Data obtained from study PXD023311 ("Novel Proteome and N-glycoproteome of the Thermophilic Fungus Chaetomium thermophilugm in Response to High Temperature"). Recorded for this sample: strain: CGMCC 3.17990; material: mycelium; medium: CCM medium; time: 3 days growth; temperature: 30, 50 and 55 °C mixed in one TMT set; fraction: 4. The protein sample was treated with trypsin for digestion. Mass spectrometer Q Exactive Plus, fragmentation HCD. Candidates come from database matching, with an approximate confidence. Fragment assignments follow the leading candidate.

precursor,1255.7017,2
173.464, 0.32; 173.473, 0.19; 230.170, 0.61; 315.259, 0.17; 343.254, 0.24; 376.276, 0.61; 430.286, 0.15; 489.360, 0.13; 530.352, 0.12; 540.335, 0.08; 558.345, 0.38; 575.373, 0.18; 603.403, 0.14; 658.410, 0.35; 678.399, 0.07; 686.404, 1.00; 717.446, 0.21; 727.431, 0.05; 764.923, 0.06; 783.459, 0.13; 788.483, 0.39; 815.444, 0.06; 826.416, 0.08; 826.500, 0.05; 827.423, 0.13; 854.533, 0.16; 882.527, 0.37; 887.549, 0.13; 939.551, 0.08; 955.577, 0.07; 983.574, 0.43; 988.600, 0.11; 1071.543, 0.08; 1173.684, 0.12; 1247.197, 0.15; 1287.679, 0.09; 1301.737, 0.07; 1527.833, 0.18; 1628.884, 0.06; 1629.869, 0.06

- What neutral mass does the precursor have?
  Take the m/z, subtract 1.00728, multiply what remains by 2, and you get 2509.389 Da.

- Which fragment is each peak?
  y_1 +K(tmt) at 376.276, y_2 +I at 489.360, y_3 +N at 603.403, y_4 +N at 717.446, y_5 +A at 788.483, y_6 +V at 887.549, y_7 +T at 988.600, y_9 +GQ at 1173.684, y_10 +Q at 1301.737, y_12 +PE at 1527.833, y_13 +T at 1628.884, b_1 +(tmt)-I at 343.254, b_2 +S at 430.286, b_3 +Q at 558.345, b_4 +Q at 686.404, b_5 +P at 783.459, b_6 +V at 882.527, b_7 +T at 983.574, b_3-H2O at 540.335, a_1 at 315.259, a_3 at 530.352, a_4 at 658.410, a_6 at 854.533, a_7 at 955.577, parent-NH3 2+ at 1247.197, tag ion at 230.170

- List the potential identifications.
  - (tmt)-ISQQPVTPEQGQTVANNIK(tmt) (secure)

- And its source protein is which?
  GTP-binding protein rho1-like protein (CTHT_0013650, G0S1H8, Chaetomium thermophilum), residues 135 to 153.

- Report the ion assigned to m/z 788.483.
  The peak at m/z 788.483 comes from y_5, that is, the last 5 residues (ANNIK), charge 1+.

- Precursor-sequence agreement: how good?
  The deviation from the calculated m/z of 1255.7026 is -0.7 ppm.

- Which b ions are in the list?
  b1, b2, b3, b4, b5, b6 and b7.